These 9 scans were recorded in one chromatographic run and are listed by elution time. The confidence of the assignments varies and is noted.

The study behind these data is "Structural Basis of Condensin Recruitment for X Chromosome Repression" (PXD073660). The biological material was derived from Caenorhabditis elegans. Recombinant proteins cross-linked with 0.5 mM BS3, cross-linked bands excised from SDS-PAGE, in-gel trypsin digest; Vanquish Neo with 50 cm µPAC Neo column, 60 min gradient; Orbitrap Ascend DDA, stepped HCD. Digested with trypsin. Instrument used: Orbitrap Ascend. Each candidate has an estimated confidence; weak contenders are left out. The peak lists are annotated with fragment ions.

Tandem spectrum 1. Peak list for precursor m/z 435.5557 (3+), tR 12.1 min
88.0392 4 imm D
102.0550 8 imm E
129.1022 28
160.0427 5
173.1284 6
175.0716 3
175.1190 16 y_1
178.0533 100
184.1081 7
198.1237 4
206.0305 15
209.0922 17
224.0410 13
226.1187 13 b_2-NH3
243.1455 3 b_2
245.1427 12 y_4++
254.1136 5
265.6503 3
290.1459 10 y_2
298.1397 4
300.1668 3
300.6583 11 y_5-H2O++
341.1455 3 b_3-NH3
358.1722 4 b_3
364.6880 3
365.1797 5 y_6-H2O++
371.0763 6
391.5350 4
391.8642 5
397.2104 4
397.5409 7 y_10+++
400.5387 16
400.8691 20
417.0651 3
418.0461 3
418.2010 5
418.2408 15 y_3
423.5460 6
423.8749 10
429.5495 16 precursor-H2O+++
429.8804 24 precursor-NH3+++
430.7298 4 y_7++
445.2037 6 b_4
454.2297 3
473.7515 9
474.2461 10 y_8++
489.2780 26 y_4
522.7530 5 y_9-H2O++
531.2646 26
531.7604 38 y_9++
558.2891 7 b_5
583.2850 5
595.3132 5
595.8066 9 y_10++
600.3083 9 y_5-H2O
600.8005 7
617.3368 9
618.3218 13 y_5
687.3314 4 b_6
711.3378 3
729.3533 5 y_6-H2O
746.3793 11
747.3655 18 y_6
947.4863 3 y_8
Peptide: NKDSIEQ[Deamidated]AKDR
Confidence: moderate
Competing matches: NKDSIEQAKDR with an M+1 precursor - very weak
The extra dalton could be deamidation or an isotope peak.
From protein: Chromosome condensation protein dpy-27 (dpy-27, P48996)

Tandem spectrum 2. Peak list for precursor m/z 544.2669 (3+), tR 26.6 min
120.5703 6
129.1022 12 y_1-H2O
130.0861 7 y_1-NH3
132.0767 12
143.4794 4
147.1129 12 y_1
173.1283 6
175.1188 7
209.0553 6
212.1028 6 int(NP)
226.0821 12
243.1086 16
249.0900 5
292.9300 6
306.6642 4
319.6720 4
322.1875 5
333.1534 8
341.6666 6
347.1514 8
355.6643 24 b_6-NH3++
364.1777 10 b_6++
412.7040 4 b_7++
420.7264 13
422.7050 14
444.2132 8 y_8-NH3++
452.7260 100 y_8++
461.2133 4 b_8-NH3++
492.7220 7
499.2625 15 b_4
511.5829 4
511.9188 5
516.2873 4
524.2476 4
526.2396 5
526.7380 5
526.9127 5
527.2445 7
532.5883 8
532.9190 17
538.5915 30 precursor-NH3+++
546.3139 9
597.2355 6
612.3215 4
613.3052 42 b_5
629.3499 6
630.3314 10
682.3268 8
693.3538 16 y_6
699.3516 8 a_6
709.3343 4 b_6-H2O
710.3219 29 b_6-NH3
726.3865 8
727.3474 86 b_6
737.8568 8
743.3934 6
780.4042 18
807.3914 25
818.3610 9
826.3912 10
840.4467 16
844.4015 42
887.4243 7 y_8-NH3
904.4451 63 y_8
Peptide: IRNDNNPNM[Oxidation]SGVK[Formyl]K
Confidence: moderate
Competing matches: IRNDNNPNM[Oxidation]S[Formyl]GVKK - very weak
These differ only in where the modification sits.
From protein: Chromosome condensation protein dpy-27 (dpy-27, P48996)

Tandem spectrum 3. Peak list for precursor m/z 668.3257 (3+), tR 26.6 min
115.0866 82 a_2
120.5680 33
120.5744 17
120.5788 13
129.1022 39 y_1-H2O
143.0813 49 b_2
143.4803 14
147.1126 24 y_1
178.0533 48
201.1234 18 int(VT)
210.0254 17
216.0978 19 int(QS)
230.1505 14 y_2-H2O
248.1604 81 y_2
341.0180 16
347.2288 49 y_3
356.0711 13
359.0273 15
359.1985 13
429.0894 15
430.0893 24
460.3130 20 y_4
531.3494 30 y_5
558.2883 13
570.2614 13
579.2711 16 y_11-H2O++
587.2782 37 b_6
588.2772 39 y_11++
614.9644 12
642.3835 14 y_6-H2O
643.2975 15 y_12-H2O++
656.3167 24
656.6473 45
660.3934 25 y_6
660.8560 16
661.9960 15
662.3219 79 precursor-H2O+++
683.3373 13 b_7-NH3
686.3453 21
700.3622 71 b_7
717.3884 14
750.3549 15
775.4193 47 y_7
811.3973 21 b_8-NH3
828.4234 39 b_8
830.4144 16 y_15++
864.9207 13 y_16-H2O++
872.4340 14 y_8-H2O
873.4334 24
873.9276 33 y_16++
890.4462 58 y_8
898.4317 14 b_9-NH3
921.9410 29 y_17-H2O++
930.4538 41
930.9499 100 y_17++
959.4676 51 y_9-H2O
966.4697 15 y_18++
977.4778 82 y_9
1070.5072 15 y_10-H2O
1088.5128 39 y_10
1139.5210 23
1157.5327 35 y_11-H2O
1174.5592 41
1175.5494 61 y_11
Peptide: AANSKDIQSQ[Ammonia-loss]SDDEALVTK
Confidence: moderate
Competing matches: AANSKDIQ[Ammonia-loss]SQSDDEALVTK - very weak
These differ only in where the modification sits.

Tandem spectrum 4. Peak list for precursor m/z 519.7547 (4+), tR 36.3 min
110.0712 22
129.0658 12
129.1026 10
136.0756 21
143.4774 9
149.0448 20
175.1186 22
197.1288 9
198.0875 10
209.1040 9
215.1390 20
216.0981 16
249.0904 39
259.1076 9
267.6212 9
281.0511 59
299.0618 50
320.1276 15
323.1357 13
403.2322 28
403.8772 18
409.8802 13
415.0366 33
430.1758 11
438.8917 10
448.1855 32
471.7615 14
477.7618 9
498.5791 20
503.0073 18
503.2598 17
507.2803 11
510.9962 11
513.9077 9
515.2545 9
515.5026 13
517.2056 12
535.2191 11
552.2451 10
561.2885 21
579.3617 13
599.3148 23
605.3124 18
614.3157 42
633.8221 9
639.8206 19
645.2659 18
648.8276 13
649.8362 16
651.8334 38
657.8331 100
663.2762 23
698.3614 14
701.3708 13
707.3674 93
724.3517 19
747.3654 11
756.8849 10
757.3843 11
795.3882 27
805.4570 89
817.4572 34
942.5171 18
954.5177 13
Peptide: unknown

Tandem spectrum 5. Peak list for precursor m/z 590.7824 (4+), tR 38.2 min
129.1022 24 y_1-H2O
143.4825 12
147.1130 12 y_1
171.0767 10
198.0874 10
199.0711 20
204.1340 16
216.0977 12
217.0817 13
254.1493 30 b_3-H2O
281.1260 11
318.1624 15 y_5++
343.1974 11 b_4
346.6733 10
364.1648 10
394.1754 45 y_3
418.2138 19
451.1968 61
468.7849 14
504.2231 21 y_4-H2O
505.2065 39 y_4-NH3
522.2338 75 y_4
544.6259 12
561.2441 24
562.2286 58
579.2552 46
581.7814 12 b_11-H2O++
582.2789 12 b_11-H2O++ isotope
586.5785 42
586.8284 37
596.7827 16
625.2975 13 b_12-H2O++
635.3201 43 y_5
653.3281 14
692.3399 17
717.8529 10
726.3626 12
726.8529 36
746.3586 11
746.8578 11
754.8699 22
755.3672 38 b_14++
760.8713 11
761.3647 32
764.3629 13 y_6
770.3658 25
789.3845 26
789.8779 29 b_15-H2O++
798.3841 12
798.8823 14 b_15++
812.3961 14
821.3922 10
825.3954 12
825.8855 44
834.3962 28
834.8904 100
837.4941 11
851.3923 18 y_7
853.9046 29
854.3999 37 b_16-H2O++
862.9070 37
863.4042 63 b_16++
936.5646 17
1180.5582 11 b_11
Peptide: GTIANDK[Carboxymethyl]GEHVSIESEIQSC[Carbamidomethyl]K
Confidence: very weak
Competing matches: none found

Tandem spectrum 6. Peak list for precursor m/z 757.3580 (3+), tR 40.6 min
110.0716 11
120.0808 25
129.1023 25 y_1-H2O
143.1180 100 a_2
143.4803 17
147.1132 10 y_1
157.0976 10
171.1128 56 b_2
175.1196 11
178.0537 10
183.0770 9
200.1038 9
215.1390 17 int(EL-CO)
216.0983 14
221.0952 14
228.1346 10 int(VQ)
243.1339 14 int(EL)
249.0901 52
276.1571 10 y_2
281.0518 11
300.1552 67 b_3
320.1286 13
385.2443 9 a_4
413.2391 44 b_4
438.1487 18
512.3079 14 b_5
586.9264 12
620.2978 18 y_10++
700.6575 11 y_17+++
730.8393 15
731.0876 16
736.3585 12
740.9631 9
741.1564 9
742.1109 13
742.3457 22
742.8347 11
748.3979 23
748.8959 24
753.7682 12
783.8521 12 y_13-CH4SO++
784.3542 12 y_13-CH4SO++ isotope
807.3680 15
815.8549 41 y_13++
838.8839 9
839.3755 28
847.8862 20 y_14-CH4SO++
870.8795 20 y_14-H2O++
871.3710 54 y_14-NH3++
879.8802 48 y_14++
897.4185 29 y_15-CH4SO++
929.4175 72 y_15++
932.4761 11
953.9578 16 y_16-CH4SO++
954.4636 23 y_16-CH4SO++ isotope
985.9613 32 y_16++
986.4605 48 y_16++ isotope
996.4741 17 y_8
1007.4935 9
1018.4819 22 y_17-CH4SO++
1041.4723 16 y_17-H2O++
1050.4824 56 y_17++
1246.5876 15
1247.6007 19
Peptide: AVELVQM[Oxidation]DEDKLM[Dioxidation]EAMIEK
Confidence: weak
Competing matches: AVELVQM[Oxidation]DEDKLMEAM[Dioxidation]IEK - very weak
These differ only in where the modification sits.
From protein: Zinc finger protein sdc-3 (sdc-3, P34706)

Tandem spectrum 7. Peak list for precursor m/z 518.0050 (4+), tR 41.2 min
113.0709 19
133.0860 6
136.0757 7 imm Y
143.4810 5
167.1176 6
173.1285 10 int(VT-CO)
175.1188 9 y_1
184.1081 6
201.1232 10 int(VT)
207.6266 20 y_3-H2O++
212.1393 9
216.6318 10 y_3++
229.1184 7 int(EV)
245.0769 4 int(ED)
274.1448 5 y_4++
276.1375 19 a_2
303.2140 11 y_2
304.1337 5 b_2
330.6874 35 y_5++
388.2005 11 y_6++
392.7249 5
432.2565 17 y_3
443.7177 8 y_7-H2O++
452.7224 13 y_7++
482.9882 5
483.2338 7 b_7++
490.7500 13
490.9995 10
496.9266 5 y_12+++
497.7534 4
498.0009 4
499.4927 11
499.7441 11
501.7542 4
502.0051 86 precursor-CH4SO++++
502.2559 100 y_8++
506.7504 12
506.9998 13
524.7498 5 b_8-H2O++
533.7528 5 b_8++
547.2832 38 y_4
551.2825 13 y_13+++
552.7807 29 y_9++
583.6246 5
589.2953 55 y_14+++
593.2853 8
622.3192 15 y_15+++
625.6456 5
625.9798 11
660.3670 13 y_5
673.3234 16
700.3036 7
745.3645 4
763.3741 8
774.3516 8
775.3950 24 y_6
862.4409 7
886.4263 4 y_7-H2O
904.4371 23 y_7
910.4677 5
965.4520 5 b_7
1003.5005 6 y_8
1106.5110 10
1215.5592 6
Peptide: [Carbamidomethyl]-M[Oxidation]VNYREVTVEDLDEKR
Confidence: moderate
Competing matches: none found

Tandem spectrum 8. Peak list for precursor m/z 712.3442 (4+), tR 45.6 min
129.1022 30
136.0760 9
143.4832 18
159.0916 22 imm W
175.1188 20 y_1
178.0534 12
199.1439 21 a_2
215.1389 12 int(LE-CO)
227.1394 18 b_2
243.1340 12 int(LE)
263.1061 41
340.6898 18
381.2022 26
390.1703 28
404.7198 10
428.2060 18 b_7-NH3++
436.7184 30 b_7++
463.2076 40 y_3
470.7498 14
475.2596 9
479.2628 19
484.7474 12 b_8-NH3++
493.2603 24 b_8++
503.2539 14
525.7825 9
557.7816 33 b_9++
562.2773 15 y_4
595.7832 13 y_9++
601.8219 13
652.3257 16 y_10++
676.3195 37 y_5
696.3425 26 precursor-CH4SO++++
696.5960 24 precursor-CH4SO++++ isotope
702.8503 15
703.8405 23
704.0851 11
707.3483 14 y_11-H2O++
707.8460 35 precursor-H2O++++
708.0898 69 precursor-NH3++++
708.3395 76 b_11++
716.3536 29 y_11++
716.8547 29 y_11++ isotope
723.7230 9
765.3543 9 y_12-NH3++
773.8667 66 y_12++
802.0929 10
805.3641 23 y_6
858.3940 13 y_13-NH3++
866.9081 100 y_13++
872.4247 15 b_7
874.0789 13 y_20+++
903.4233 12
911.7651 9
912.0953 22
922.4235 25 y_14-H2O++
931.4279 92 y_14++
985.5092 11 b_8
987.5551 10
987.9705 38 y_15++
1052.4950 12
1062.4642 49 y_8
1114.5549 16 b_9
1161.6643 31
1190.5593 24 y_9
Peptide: [Delta:H(2)C(2)]-ISKQNM[Oxidation]QLEWDQLKEQENVC[Carbamidomethyl]QR
Confidence: very weak
Competing matches: none found

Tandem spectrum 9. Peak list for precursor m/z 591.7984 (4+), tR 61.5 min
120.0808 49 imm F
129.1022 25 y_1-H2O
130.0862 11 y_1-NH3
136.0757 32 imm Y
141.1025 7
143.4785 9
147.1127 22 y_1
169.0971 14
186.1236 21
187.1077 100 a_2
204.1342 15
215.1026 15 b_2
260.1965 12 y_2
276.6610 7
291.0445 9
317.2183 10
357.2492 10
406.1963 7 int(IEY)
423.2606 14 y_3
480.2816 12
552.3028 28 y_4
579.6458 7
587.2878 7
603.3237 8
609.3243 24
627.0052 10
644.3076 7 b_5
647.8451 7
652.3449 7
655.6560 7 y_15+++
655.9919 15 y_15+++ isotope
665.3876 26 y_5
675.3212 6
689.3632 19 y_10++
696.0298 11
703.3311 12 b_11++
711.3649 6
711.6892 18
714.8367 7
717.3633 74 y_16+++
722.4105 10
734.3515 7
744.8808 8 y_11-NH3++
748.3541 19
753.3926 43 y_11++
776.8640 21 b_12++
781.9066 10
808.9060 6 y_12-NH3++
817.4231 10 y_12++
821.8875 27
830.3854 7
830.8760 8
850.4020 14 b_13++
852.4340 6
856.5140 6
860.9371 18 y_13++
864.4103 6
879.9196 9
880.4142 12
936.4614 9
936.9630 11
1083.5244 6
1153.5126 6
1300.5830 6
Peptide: DVK[Carbamidomethyl]PM[Oxidation]SQQFRDFFIEYLK
Confidence: moderate
Competing matches: [Carbamidomethyl]-DVKPM[Oxidation]SQQFRDFFIEYLK - very weak
These differ only in where the modification sits.
From protein: Zinc finger protein sdc-3 (sdc-3, P34706)